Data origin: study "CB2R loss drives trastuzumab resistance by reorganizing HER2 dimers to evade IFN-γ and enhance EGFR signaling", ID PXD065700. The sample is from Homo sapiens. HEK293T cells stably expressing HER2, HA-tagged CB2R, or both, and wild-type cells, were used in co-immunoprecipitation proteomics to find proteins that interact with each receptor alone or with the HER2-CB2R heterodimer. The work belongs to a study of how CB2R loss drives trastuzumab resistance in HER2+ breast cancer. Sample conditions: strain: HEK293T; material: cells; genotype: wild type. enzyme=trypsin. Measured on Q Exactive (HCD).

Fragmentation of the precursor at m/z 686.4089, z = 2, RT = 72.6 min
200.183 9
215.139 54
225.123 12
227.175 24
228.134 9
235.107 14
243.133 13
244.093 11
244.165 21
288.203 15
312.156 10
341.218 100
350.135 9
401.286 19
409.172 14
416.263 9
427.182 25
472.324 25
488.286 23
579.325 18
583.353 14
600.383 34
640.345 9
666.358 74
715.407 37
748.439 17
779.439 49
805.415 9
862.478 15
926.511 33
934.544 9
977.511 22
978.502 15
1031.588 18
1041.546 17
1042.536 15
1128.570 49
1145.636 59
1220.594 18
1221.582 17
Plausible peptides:
* LLGGPSVFIFPPK, 0.35
* LLGGPSVFLFPPK, 0.30
* ILGGPSVFIFPPK, 0.30
The I/L forms fit the peaks equally well.
Neutral mass: 1370.803 Da
Fragment annotation (top candidate):
m/z 341.22: b4
m/z 1145.64: y11
m/z 227.18: b2
m/z 488.29: y4
m/z 244.17: y2
m/z 1031.59: b10
m/z 748.44: y6
m/z 934.54: y8
m/z 228.13: internal-LGG